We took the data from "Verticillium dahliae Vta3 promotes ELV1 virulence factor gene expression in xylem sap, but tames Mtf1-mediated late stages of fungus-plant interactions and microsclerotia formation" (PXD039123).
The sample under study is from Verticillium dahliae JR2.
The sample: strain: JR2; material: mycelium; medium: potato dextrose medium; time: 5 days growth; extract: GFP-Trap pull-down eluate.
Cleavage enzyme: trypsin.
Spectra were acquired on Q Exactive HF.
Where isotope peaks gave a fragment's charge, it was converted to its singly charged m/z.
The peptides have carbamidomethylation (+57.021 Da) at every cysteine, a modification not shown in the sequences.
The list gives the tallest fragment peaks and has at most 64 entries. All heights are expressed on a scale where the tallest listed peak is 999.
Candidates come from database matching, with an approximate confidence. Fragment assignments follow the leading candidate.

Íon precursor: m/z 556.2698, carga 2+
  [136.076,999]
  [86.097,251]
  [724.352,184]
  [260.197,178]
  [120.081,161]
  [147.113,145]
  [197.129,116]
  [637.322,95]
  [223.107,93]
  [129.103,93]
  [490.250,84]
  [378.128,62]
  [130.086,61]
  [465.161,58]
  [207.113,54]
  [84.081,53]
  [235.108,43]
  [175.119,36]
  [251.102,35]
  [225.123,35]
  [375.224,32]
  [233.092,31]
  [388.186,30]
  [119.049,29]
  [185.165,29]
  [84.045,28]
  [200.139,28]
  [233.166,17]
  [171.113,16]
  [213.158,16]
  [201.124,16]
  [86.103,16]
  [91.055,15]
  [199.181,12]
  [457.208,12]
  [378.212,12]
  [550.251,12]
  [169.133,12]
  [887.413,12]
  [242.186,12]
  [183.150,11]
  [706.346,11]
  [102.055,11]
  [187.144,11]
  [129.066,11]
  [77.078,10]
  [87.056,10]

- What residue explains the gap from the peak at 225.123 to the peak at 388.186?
  They sit 163.063 apart, and that matches tyrosine (Y) (residue mass 163.063).

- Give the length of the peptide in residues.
  Residues: 9.

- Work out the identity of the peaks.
  147.113 [y1 +K] | 260.197 [y2 +I] | 375.224 [y3 +D] | 490.250 [y4 +D] | 637.322 [y5 +F] | 724.352 [y6 +S] | 887.413 [y7 +Y] | 225.123 [b2 +[Gln->pyro-Glu]-QL] | 388.186 [b3 +Y] | 129.103 [y1-H2O] | 130.086 [y1-NH3] | 242.186 [y2-H2O] | 706.346 [y6-H2O] | 207.113 [b2-H2O] | 457.208 [b4-H2O] | 84.045 [a1] | 197.129 [a2] | 223.107 [internal-YS-CO] | 233.092 [internal-YS-H2O] | 235.108 [internal-SF] | 251.102 [internal-YS] | 378.128 [internal-FDD] | 465.161 [internal-SFDD] | 84.081 [Imm-K-NH3] | 86.097 [Imm-L/I] | 120.081 [Imm-F] | 136.076 [Imm-Y]

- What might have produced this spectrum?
  [Gln->pyro-Glu]-QLYSFDDIK - firm, 99%

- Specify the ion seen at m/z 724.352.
  What appears at m/z 724.352 is y6, namely the last 6 residues (SFDDIK), charge 1+.

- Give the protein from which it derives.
  chitinase (VDGE_08741, A0A444S8D6), residues 634 to 642 (shared; other genes: 2).

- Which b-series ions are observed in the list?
  b2 and b3.

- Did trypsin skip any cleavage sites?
  No missed sites.